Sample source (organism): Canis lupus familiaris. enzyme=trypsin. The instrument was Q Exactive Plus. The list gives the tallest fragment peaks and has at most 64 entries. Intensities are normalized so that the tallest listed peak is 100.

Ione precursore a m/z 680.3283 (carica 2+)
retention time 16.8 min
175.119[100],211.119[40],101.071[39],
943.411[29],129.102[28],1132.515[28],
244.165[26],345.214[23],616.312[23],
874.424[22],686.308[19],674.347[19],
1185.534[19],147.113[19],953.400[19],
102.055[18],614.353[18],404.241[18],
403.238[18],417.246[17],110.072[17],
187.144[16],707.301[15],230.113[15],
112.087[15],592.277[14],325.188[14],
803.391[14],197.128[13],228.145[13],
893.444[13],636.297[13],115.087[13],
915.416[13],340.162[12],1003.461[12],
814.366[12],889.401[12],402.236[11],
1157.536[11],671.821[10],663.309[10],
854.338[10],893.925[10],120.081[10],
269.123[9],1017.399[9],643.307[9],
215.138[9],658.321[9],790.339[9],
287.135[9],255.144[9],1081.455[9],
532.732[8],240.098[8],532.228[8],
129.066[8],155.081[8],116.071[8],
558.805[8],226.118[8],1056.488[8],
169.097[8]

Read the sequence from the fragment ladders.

The uncharged mass of the precursor at m/z 680.3283 (2+) is 1358.642 Da.

y ladder (C-terminus first), start = water + proton (19.018):
y1 175.119: +156.101 = R
y3 417.246: +242.127 = a gap that fits E + L/I, or K + N (order open)
y5 674.347: +257.101 = a gap that fits A + W, or C(+57.02) + P, or E + Q (order open)
y6 803.391: +129.044 = E
y7 874.424: +71.033 = A
y8 1003.461: +129.037 = E
y9 1132.515: +129.054 = E
From the last y ion to the intact peptide (MH+): 227.13 = a gap that fits A + R, or L/I + N, or Q + V (order open)

Start at 1.007 (a proton) and follow the b series from the N-terminus:
b2 228.145: +227.138 = a gap that fits A + R, or L/I + N, or Q + V (order open)
b? 686.308: +458.163 = an open gap
b? 814.366: +128.058 = Q
b? 943.411: +129.045 = E
b? 1056.488: +113.077 = L/I
b? 1185.534: +129.046 = E
Taking water and the last b ion from MH+ leaves 156.10 = R

Combined: [227.138]EEAEQELER. These steps give only the mass of each gap. L stands for leucine or isoleucine, which have the same mass.

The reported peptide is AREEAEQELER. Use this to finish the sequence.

227.138: AR, 227.138 by calculation
Calculated mass 1358.643 Da; observed 1358.642 Da.

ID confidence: 99%
Peak assignments:
ion	m/z
imm. Q	101.071
imm. E	102.055
imm. R-NH3	112.087
y1	175.119
b2-NH3	211.119
b2	228.145
y2-NH3	287.135
b3-NH3	340.162
y3	417.246
y10-NH3^2+	636.297
parent-NH3^2+	671.821
y5	674.347
b6	686.308
y6	803.391
b7	814.366
y7	874.424
a8	915.416
b8	943.411
y8	1003.461
b9	1056.488
y9	1132.515
a10	1157.536
b10	1185.534